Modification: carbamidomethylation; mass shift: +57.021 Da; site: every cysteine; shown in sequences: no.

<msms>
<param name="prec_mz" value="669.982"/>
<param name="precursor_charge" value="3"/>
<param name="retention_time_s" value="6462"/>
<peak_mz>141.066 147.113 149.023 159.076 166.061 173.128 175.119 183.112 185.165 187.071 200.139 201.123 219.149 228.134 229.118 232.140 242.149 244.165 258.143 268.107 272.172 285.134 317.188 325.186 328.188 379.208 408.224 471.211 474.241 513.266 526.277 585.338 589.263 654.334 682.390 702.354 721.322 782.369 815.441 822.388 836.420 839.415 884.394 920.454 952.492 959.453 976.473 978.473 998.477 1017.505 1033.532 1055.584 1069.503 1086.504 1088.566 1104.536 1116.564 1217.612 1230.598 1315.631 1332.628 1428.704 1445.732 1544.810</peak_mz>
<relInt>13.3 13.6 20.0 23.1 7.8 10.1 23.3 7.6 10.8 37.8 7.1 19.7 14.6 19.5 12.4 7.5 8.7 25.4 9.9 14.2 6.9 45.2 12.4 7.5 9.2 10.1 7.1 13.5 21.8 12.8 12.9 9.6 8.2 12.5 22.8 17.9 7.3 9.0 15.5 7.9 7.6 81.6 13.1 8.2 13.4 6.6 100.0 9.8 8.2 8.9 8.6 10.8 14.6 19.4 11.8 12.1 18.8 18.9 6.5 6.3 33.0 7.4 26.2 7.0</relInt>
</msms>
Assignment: VFSGCNLDYHILDGNQR
Conf.: 90%
Modified residues: only the fixed ones; Molecular formula: C86H130N26O28S; Calculated monoisotopic mass: 2006.9269 Da; Bonds covered: 7 of 16; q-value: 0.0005; Protein: Phospholipid scramblase (A0A5K4FA55); Residues: 127-143; Organism: Schistosoma mansoni; Residues whose order the peaks leave open: V1-L7, D8-Y9, G14-Q16
Fragment matches:
175.119: y1
219.149: a2
408.224: y7^2
474.241: y4
589.263: y5
702.354: y6
815.441: y7
952.492: y8
1230.598: y10
Probably mixed in: VYELRPDGSVIVPPGGNLK, charge 3, m/z 670.70; its peaks: y1 147.113, y6 585.338, y7 682.390, b9 1017.505, b10 1116.564

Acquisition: The specimen is from Schistosoma mansoni. Conditions of this sample: material: male posterior third (back end); time: adult, 45 days after mouse infection; sex: male. Digestion was done with trypsin.